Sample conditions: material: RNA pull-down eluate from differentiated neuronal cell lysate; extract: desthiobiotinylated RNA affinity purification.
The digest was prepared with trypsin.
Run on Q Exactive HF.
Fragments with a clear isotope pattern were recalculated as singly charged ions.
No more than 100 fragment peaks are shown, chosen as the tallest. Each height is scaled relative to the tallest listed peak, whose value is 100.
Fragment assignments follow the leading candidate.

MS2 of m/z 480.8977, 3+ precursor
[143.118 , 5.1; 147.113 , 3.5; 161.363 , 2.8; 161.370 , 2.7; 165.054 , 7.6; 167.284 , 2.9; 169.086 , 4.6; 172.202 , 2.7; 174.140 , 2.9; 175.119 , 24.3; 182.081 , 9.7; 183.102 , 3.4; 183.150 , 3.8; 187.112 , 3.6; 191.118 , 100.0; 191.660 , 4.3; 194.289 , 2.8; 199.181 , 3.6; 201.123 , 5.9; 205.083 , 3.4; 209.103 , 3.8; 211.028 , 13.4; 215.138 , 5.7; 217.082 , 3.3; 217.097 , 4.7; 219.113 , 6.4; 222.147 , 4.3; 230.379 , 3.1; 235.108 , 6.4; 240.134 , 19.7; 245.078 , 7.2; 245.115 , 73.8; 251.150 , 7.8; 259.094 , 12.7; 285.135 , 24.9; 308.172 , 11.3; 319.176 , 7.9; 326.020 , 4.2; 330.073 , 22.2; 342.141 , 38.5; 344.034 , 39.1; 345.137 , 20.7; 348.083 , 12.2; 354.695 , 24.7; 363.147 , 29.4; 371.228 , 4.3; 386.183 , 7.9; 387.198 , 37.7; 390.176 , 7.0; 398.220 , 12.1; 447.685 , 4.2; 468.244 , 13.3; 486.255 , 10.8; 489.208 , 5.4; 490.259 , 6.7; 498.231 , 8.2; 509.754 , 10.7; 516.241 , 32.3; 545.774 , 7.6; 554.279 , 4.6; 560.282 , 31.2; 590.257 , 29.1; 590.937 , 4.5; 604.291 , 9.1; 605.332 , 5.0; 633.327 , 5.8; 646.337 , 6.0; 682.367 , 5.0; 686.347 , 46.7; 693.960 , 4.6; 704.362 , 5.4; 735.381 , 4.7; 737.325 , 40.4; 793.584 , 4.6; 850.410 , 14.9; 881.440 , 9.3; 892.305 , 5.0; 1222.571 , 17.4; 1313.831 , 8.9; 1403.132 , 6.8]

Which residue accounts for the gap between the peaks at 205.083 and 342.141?
Gap of 137.058 observed, consistent with residue mass 137.059 for histidine (H).

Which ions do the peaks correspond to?
ion	m/z
a2	191.118
b6-H2O	686.347
y6	737.325
y3	342.141
y5	590.257
y10	1222.571
y7	850.410
int. DEKL	486.255
int. TFH	386.183
b2	219.113
y4	489.208
b6	704.362
y9 2+	554.279
int. EKL	371.228
y2	205.083

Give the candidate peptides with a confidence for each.
AFDEKLFTFHAD (99%)

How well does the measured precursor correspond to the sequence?
With a calculated m/z of 480.8980, the error comes to -0.6 ppm.